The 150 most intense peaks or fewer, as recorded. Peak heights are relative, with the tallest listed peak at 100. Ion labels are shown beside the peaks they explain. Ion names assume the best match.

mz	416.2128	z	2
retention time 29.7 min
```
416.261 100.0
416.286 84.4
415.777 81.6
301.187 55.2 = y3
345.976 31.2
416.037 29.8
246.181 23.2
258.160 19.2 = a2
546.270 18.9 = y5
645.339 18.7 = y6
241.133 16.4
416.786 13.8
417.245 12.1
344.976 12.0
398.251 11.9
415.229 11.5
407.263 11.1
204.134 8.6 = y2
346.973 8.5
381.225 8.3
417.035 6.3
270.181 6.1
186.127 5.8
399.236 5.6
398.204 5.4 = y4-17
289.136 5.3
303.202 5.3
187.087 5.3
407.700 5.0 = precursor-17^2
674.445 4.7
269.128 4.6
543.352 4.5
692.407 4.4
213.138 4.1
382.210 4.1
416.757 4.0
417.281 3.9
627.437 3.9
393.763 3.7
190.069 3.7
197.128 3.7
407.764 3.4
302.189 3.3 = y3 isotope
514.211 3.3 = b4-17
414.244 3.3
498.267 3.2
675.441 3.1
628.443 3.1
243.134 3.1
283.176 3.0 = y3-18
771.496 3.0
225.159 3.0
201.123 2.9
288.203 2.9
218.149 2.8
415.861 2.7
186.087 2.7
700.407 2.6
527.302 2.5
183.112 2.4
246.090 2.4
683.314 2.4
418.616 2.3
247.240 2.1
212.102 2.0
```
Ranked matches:
#1 WVMNPGK (99%)
Modified residues: none
Theoretical neutral mass: 830.4109 Da
Precursor mass error: +0.2 ppm
Bonds covered: 4 of 6
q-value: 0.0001
Protein's organism: Chaetomium thermophilum

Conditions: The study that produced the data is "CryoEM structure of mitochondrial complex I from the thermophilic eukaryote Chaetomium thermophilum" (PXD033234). The sample was obtained from Thermochaetoides thermophila. Conditions of this sample: material: purified mitochondrial complex I. The protein sample was treated with trypsin for digestion. Fragmentation was carried out by HCD, with Orbitrap Fusion Lumos as the instrument.